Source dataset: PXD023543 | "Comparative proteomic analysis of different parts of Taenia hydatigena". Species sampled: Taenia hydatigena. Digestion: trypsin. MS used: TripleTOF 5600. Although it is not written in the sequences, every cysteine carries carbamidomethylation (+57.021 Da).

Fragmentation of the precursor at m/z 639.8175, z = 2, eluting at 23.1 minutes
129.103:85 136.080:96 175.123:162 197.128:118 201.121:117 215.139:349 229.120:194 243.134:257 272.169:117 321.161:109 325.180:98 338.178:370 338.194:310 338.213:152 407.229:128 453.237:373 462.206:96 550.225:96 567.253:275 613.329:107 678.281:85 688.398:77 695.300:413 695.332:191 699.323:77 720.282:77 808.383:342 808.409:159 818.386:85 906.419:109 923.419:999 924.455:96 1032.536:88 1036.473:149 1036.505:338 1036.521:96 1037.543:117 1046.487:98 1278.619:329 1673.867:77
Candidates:
#1 ELLDLQNDYR, 0.99
Molecular formula: C55H87N15O20; Monoisotopic mass: 1277.6252 Da; Explained intensity: 62%; Bond coverage: 6 of 9; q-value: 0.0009; Residues the ladder does not order: E1-L2, N7-D8, Y9-R10
Ions assigned:
| m/z | ion |
|---|---|
| 338.178 | y2 |
| 567.253 | y4 |
| 695.300 | y5 |
| 808.383 | y6 |
| 923.419 | y7 |
| 462.206 | y7(2+) |
| 1036.505 | y8 |
| 243.134 | b2 |
| 321.161 | y2-NH3 |
| 550.225 | y4-NH3 |
| 678.281 | y5-NH3 |
| 338.213 | b3-H2O |
| 453.237 | b4-H2O |
| 808.409 | b7-H2O |
| 215.139 | a2 |
| 1278.619 | prec |